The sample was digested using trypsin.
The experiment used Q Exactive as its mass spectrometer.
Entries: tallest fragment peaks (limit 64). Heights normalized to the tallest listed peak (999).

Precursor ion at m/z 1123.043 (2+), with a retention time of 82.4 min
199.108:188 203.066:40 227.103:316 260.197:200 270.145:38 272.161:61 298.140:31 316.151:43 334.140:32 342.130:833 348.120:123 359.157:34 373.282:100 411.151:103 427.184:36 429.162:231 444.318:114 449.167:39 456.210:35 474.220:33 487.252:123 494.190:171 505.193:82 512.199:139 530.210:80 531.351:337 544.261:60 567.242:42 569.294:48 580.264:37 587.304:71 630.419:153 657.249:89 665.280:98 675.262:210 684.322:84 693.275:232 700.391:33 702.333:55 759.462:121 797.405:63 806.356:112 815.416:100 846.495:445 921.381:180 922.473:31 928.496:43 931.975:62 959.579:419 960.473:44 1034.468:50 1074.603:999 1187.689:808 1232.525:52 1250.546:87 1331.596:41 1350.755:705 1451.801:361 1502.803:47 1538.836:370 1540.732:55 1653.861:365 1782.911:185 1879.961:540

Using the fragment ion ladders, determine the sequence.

With a charge of 2+, the precursor at m/z 1123.043 amounts to 2244.071 Da as a neutral molecule.

y ladder (C-terminus first), start = water + proton (19.018):
y2 260.197: +241.179 = a gap, perhaps K + L/I
y3 373.282: +113.085 = L/I
y4 444.318: +71.036 = A
y5 531.351: +87.033 = S
y6 630.419: +99.068 = V
y7 759.462: +129.043 = E
y8 846.495: +87.033 = S
y9 959.579: +113.084 = L/I
y10 1074.603: +115.024 = D
y11 1187.689: +113.086 = L/I
y12 1350.755: +163.066 = Y
y13 1451.801: +101.046 = T
y14 1538.836: +87.035 = S
y15 1653.861: +115.025 = D
y16 1782.911: +129.050 = E
y17 1879.961: +97.050 = P
What remains between the final y ion and the whole peptide (MH+)? 365.12 = an unresolved gap

What the steps support is [365.12 Da]PEDSTYLDLSEVSAL[241.179 Da]; they leave the rest open. L is written for L/I.

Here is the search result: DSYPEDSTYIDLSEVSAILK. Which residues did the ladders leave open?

Gap 365.12 -> DSY (365.122)
Gap 241.179 -> LK (241.179)
The peptide's calculated mass is 2244.069 Da.

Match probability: 99%
Peak annotations:
199.108 internal-PE-CO
203.066 b2
227.103 internal-PE
260.197 y2
272.161 internal-SAI
298.140 internal-DLS-H2O
316.151 internal-DLS
342.130 internal-PED
348.120 b3-H2O
373.282 y3
429.162 internal-PEDS
444.318 y4
505.193 internal-YPED
530.210 internal-PEDST
531.351 y5
630.419 y6
693.275 internal-PEDSTY
759.462 y7
846.495 y8
931.975 y17-NH3++
959.579 y9
1074.603 y10
1187.689 y11
1350.755 y12
1451.801 y13
1538.836 y14
1653.861 y15
1782.911 y16
1879.961 y17